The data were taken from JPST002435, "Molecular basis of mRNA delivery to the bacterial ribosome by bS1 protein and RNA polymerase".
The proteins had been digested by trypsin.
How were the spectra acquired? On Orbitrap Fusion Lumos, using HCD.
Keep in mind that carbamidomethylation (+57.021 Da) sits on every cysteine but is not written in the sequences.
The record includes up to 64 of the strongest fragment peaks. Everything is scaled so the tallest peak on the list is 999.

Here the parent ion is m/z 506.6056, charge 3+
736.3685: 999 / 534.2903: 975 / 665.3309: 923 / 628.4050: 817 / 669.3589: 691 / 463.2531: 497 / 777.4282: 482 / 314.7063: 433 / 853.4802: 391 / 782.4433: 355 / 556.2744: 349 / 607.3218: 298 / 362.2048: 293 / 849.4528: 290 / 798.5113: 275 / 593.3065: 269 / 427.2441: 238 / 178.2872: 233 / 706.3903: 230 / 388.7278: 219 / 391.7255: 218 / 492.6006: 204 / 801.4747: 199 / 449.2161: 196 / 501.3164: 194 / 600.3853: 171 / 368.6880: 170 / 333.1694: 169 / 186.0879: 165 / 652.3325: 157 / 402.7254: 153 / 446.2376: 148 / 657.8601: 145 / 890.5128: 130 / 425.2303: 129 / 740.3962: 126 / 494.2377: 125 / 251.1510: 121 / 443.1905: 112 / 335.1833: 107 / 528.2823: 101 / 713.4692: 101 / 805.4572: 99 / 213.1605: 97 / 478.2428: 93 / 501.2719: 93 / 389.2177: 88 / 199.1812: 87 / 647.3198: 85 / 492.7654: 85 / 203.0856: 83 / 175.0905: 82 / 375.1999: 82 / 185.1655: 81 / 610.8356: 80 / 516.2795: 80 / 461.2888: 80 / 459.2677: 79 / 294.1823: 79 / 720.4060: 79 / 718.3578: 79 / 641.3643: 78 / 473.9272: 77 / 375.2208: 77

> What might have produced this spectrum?
GQQEILLAMATGTGK (0.99)

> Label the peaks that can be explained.
736.37 -> y8, 534.29 -> y6, 665.33 -> y7, 669.36 -> b6, 463.25 -> y5, 853.48 -> b8, 782.44 -> b7, 556.27 -> b5, 362.20 -> y4, 849.45 -> y9, 368.69 -> y8^2, 333.17 -> y7^2, 186.09 -> b2, 652.33 -> b6-17, 657.86 -> y13-18^2, 425.23 -> y9^2, 443.19 -> b4, 528.28 -> a5, 647.32 -> y7-18, 203.09 -> int(AM), 175.09 -> int(AM-28), 516.28 -> y6-18, 718.36 -> y8-18, 641.36 -> a6

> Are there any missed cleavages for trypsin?
No, none.

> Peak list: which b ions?
b2, b4, b5, b6, b7 and b8.

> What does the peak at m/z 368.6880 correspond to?
m/z 368.6880, ion y8^2, the last 8 residues (AMATGTGK), charge 2+.